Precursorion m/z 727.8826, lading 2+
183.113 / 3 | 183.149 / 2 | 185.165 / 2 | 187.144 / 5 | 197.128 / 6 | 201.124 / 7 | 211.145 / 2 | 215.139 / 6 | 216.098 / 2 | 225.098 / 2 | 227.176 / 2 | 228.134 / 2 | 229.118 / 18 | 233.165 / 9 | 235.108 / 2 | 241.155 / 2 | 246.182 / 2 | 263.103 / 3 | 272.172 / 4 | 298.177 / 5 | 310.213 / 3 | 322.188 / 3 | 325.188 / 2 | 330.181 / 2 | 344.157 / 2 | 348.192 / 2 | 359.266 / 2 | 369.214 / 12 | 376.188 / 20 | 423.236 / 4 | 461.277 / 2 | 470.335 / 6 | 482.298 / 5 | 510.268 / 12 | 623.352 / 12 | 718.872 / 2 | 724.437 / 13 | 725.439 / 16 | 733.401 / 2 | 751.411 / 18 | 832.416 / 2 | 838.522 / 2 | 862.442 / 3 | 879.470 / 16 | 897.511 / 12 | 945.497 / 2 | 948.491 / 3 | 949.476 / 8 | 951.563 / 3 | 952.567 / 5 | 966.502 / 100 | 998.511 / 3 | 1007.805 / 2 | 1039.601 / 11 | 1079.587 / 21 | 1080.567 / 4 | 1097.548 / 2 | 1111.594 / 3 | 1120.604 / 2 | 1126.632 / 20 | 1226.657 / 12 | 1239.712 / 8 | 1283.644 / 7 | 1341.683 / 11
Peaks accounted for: {"201.124": "a2", "216.098": "internal-SQ", "229.118": "b2", "235.108": "internal-DF-CO", "263.103": "internal-DF", "322.188": "y2", "344.157": "internal-SQQ", "348.192": "a3", "376.188": "b3", "423.236": "y3", "510.268": "y4", "623.352": "y5", "733.401": "y6-H2O", "751.411": "y6", "832.416": "b7", "862.442": "y7-NH3", "879.470": "y7", "945.497": "b8", "948.491": "y8-H2O", "949.476": "y8-NH3", "966.502": "y8", "1079.587": "y9", "1226.657": "y10", "1341.683": "y11"}
Top candidate: IDFISQQLSTFR
P(correct): 0.99
Competing matches: none
Modified residues: none; Chemical formula: C66H103N17O20; Precursor mass error: -4.0 ppm; Explained intensity: 58%; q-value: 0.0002; Protein: Peroxisomal membrane protein PEX25 (PEX25, Q02969)

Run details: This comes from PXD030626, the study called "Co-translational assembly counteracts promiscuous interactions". Biological source: Saccharomyces cerevisiae. Sample conditions: material: affinity pull-down eluate. The proteins had been digested by trypsin. Acquisition instrument: Orbitrap Fusion Lumos. Peaks come from MaxQuant's processed lists, in which most multiply charged fragments are given as 1+.